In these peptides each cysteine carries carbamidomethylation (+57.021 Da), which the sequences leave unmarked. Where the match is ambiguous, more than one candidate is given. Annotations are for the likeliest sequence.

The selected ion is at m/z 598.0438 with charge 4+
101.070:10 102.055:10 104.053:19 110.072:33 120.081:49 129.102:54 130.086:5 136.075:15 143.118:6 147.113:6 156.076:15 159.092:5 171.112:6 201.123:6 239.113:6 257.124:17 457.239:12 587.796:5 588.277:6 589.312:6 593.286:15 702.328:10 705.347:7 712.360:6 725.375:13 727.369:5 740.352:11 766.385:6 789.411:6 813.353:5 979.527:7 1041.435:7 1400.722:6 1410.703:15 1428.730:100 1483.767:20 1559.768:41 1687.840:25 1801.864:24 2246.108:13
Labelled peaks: 101.07 (Imm-Q) | 102.06 (y1-H2O) | 104.05 (Imm-M) | 110.07 (Imm-H) | 201.12 (int SI) | 239.11 (y2-H2O) | 257.12 (y2) | 457.24 (y4) | 588.28 (y5) | 702.33 (y6) | 813.35 (y7-NH3) | 1410.70 (b13-H2O) | 1428.73 (b13) | 1559.77 (b14) | 1687.84 (b15) | 1801.86 (b16)
Suggested sequence: KLLEGEESRLESGMQNMSIHT
Est. probability: 90%
Mods: none; Elemental formula: C98H165N29O36S2; Calculated monoisotopic mass: 2388.1413 Da; Precursor mass error: +2.0 ppm; Intensity explained: 54%; Protein: Keratin, type II cytoskeletal 8 (Krt8, P11679); Protein positions: 399-419; Organism: Mus musculus; Order taken from the database: K1-G13, S18-I19, H20-T21

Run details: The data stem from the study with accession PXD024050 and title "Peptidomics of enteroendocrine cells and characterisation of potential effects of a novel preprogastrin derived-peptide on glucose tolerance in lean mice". Source organism: Mus musculus. Keep in mind that nobody digested this sample with a protease before measuring it. What were the spectra measured on? Q Exactive.